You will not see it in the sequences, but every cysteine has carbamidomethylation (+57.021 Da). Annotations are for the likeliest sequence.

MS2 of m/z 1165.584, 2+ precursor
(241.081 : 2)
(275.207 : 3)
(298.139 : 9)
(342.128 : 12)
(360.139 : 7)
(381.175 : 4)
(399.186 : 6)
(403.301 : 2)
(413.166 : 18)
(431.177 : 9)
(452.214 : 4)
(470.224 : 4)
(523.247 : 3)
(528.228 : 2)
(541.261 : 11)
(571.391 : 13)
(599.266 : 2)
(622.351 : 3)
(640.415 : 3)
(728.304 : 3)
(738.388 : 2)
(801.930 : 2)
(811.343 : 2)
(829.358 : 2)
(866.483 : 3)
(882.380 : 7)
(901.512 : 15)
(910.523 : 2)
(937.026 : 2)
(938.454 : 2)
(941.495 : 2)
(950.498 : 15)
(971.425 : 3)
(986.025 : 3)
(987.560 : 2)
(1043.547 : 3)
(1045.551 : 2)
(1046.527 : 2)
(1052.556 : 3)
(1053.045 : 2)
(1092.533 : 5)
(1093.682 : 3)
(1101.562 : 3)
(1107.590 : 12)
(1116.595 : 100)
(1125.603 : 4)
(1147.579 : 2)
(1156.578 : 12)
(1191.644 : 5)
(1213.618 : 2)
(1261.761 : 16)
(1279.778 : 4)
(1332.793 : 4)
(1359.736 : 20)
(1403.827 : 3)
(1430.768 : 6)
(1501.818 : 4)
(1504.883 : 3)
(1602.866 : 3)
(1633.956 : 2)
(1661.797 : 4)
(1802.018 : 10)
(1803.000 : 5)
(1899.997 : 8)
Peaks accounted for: 275.207 (y2+ +KK); 403.301 (y3+ +K); 571.391 (y5+ +PA); 738.388 (y6+ +S(ph)); 866.483 (y7+ +K); 1191.644 (y10+ +PVE); 1359.736 (y12+ +PA); 1430.768 (y13+ +A); 1501.818 (y14+ +A); 1602.866 (y15+ +T); 801.930 (y15++); 1899.997 (y18+ +PAE); 950.498 (y18++); 986.025 (y19++ +A); 360.139 (b3+ +(ac)-SET); 431.177 (b4+ +A); 528.228 (b5+ +P); 599.266 (b6+ +A); 728.304 (b7+ +E); 829.358 (b8+ +T); 971.425 (b10+ +AA); 1092.533 (b21++); 640.415 (y6-H3PO4+); 1093.682 (y10-H3PO4+); 1261.761 (y12-H3PO4+); 1332.793 (y13-H3PO4+); 1403.827 (y14-H3PO4+); 1504.883 (y15-H3PO4+); 1802.018 (y18-H3PO4+); 901.512 (y18-H3PO4++); 941.495 (y18-H2O++); 937.026 (y19-H3PO4++); 987.560 (y20-H3PO4++); 241.081 (b2-H2O+); 342.128 (b3-H2O+); 413.166 (b4-H2O+); 811.343 (b8-H2O+); 882.380 (b9-H2O+); 1661.797 (b17-H3PO4+); 1043.547 (b21-H3PO4++); 1116.595 (p-H3PO4++); 1156.578 (p-H2O++); 298.139 (internal PAE); 399.186 (internal ETAP); 470.224 (internal PAETA); 541.261 (internal PAETAA); 622.351 (internal PAPVEK); 1803.000 (y18-H3PO4+ isotope)
Match: (ac)-SETAPAETAAPAPVEKS(ph)PAKKK (99%)
Mods: acetylation on the N-terminus and phosphorylation on S17; Molecular formula: C98H165N26O37P; Calculated monoisotopic mass: 2329.1567 Da; Cleavages seen: 15 of 21; From protein: Histone H1.5 (H1-5, P43276); Organism: Mus musculus; Neutral mass: 2329.153 Da; Stretches of unproven order: S1-T3, P11-A12, P13-E15, P18-A19

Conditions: Organism of origin: Mus musculus. Recorded for this sample: strain: E14TG2a embryonic stem cells; material: nuclear extract; genotype: 3xHA-E2F6 expressing; treatment: anti-HA immunoprecipitation. Acquisition instrument: Q Exactive Plus.